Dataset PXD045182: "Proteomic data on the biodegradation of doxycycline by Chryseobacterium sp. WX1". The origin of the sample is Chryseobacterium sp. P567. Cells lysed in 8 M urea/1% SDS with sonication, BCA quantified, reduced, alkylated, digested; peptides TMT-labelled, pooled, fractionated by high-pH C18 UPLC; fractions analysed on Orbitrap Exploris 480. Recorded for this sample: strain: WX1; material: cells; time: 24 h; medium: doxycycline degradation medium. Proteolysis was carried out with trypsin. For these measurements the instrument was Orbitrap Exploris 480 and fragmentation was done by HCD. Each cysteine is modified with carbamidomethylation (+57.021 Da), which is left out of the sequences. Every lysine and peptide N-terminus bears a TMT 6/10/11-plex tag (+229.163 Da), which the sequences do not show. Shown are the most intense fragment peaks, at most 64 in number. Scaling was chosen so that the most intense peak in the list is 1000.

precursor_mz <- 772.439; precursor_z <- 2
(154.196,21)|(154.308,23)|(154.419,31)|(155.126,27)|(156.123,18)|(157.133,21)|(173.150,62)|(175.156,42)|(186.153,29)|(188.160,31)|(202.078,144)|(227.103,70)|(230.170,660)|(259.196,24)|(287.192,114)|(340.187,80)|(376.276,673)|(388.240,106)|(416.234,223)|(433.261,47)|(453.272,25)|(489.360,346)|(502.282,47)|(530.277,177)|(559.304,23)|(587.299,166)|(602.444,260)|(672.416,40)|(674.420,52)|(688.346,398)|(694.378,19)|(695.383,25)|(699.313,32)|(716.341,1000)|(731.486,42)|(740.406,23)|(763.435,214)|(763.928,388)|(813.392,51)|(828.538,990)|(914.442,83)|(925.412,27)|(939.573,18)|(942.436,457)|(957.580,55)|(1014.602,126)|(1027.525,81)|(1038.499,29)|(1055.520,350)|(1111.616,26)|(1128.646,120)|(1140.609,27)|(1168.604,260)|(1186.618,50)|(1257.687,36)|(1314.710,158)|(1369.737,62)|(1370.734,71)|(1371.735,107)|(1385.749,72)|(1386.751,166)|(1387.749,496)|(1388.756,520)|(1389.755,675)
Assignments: 227.103 int. EP | 230.170 tag ion | 259.196 a1 | 287.192 b1 | 340.187 int. PEL | 376.276 y1 | 388.240 a2 | 416.234 b2 | 453.272 int. PELI | 489.360 y2 | 502.282 a3 | 530.277 b3 | 559.304 a4 | 587.299 b4 | 602.444 y3 | 688.346 a5 | 699.313 b5-NH3 | 716.341 b5 | 731.486 y4 | 763.435 precursor-H2O++ | 763.928 precursor-NH3++ | 813.392 b6 | 828.538 y5 | 914.442 a7 | 925.412 b7-NH3 | 939.573 y6-H2O | 942.436 b7 | 957.580 y6 | 1014.602 y7 | 1027.525 a8 | 1038.499 b8-NH3 | 1055.520 b8 | 1111.616 y8-NH3 | 1128.646 y8 | 1140.609 a9 | 1168.604 b9 | 1257.687 y9
Call: GENGEPELIK
P(correct): 99%
Other candidates: n/a
PTMs: only the fixed ones
Monoisotopic mass: 1542.8659 Da
Share of listed intensity explained: 72%
Bonds covered: 9 of 9
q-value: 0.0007
Measured neutral mass: 1542.863 Da
Order not fixed by the main ion series: none